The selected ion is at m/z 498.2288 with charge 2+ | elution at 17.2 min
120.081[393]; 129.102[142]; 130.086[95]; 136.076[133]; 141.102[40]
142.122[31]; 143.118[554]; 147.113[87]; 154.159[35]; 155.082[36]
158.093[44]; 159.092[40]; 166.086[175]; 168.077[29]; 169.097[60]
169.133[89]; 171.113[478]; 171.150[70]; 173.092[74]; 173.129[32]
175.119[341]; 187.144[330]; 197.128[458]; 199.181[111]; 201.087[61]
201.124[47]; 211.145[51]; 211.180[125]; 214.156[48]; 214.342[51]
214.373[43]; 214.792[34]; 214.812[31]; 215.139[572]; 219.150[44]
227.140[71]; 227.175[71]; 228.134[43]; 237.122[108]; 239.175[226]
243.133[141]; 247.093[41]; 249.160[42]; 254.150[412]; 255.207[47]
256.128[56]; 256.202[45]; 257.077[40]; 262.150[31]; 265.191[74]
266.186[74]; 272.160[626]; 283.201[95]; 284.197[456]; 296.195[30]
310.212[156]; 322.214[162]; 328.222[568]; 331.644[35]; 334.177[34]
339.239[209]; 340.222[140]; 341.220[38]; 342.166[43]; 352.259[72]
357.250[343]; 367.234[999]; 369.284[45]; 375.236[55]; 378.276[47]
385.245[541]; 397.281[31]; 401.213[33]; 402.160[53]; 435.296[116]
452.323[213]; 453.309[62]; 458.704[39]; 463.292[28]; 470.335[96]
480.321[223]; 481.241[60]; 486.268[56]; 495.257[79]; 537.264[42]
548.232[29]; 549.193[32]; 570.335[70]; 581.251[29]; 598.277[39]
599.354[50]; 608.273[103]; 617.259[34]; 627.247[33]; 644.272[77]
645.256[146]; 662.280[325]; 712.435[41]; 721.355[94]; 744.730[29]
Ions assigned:
* 166.086 = y1 +F
* 237.122 = y2 +A
* 334.177 = y3 +P
* 215.139 = b2 +LT
* 272.160 = b3 +G
* 548.232 = b5 +EM(+15.99)
* 662.280 = b6 +N
* 197.128 = b2-H2O
* 254.150 = b3-H2O
* 644.272 = b6-H2O
* 645.256 = b6-NH3
* 187.144 = a2
* 120.081 = Imm-F
Leading candidate: LTGEM(+15.99)NPAF
Chance of being right: 98%
Alternatives: -
Molecular formula: C43H66N10O15S; Calculated monoisotopic mass: 994.4430 Da; Intensity explained: 27%; Protein match: Antiviral innate immune response effector IFIT1 (Ifit1, Q64282); Location: 455-463; Organism: Mus musculus; Precursor neutral mass: 994.443 Da

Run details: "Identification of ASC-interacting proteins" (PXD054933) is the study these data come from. Organism of origin: Mus musculus. Protease used: trypsin. These are HCD spectra acquired on Q Exactive HF.